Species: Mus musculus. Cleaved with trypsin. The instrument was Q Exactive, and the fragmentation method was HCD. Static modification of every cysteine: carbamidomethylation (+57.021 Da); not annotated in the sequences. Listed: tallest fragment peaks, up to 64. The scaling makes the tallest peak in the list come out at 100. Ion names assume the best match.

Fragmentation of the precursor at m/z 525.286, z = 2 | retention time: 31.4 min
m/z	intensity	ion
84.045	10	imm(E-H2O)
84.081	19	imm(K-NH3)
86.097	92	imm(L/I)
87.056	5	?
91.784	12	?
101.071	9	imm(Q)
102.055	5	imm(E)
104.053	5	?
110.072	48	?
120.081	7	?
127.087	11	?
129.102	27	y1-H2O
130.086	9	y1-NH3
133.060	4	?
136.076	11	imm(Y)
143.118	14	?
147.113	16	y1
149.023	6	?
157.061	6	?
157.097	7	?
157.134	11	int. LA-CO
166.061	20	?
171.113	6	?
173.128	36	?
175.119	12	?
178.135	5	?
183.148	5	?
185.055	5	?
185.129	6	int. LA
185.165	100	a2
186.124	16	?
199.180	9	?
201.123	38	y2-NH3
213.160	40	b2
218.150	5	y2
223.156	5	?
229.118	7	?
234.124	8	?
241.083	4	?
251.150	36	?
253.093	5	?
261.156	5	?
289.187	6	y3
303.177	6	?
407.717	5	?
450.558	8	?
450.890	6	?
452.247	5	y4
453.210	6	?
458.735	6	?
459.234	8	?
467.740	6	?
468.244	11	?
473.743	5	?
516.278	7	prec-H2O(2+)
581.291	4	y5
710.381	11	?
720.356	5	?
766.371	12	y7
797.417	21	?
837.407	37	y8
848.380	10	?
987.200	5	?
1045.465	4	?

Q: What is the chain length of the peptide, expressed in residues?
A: 10 residues long.

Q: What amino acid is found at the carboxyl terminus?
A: That is lysine (K).

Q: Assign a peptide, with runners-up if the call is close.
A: VLAGQEYAAK (0.99)

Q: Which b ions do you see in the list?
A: b2.

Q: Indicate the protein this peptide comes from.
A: Calcium/calmodulin-dependent protein kinase type II subunit alpha (Camk2a, P11798), residues 33 to 42.

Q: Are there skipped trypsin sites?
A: Zero missed sites.

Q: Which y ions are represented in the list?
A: y1, y2, y3, y4, y5, y7 and y8.